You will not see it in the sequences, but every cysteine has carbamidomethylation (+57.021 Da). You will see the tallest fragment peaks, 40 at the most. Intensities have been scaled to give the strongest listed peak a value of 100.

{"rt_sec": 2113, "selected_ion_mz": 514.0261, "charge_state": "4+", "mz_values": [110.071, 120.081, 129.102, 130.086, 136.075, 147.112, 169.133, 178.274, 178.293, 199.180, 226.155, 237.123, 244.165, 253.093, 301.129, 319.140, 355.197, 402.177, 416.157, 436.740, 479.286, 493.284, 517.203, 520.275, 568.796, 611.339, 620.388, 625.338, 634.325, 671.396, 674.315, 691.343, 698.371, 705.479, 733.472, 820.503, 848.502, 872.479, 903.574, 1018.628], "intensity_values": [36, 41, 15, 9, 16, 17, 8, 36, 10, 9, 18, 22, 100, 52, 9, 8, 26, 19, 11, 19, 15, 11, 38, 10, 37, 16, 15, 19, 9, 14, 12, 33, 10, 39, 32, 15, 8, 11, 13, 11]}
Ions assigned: 147.112 y1 +K, 244.165 y2 +P, 520.275 y4 +FE, 634.325 y5 +N, 691.343 y6 +G, 402.177 b3 +TYH, 517.203 b4 +D, 568.796 b10^2, 625.338 b11^2 +I, 129.102 y1-18, 130.086 y1-17, 226.155 y2-18, 355.197 y3-18, 674.315 y6-17, 237.123 a2, 253.093 int(HD), 301.129 int(YH), 319.140 int(GNF), 416.157 int(YHD), 620.388 int(PVLRPG), 110.071 imm(H), 120.081 imm(F), 136.075 imm(Y)
Call: TYHDPVLRPGILGNFEPK (almost certain)
Formula: C95H145N25O26
Monoisotopic mass: 2052.0793 Da
Precursor error: -1.9 ppm
Cleavages seen: 9 of 17
Taxon: Homo sapiens
Observed mass: 2052.075 Da
Order not shown by the fragments: T1-H3, P5-G10, F15-E16

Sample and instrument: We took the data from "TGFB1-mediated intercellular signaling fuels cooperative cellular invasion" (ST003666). Sample source (organism): Homo sapiens. The study asks how leader and follower cell subpopulations, isolated from a collectively invading cancer cell population by image-guided selection (SaGA), communicate during cooperative invasion. Conditioned media from the two subpopulations were compared by label-free proteomics to define differences in their secreted proteins. The sample: material: conditioned medium; strain: leader subpopulation. Digestion protease: trypsin. These are HCD spectra acquired on Thermo Orbitrap Fusion Lumos Tribrid.